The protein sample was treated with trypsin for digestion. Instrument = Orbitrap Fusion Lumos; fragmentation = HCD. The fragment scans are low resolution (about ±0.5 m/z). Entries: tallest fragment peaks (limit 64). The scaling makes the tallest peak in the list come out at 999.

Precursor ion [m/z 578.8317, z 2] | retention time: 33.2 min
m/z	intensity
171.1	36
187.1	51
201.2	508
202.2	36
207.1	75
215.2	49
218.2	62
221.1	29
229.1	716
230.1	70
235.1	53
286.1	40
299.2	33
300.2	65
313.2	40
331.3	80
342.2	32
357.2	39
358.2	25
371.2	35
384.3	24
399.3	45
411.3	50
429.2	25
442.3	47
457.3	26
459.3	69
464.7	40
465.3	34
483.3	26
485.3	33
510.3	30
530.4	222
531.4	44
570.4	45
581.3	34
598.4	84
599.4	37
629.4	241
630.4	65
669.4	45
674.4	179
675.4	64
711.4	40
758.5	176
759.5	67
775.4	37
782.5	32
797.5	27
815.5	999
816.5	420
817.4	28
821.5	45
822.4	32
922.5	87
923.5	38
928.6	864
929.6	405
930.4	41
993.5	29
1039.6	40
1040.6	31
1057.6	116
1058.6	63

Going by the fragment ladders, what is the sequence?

The precursor, m/z 578.8317 with charge state 2+, has neutral mass 1155.649 Da.

y series (read from the C-terminus; start 19.018, water plus a proton):
y2 218.2: +199.2 = a gap, perhaps A + K/Q
y3 331.3: +113.1 = L/I
y4 459.3: +128.0 = K/Q
y5 530.4: +71.1 = A
y6 629.4: +99.0 = V
y7 758.5: +129.1 = E
y8 815.5: +57.0 = G
y9 928.6: +113.1 = L/I
y10 1057.6: +129.0 = E
Delta (MH+ - last y): 99.1 = V

Here is the b series, read from the N-terminus and starting from a proton (1.007):
b2 229.1: +228.1 = a gap, perhaps D + L/I, or E + V, or M + P, or N + N
b3 342.2: +113.1 = L/I
b4 399.3: +57.1 = G

These singly charged ions give only part of the sequence: VELGEVA(K/Q)L<gap 199.2>. L stands for leucine or isoleucine, which have the same mass.

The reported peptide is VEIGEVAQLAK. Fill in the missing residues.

The gap of 199.2 is AK, calculated 199.132.
The whole peptide comes to 1155.650 Da, against 1155.649 measured.

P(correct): 0.99
Assigned peaks:
815.5 y8+
928.6 y9+
229.1 b2+
201.2 a2+
816.5 y8+ isotope
929.6 y9+ isotope
629.4 y6+
530.4 y5+
758.5 y7+
1057.6 y10+
922.5 b9-NH3+
331.3 y3+
459.3 y4+
759.5 y7+ isotope
630.4 y6+ isotope
1058.6 y10+ isotope
218.2 y2+
442.3 y4-NH3+
399.3 b4+
531.4 y5+ isotope
1039.6 y10-H2O+
923.5 b9-NH3+ isotope
371.2 a4+
342.2 b3+
510.3 b5-H2O+
993.5 b10-NH3+
797.5 y8-H2O+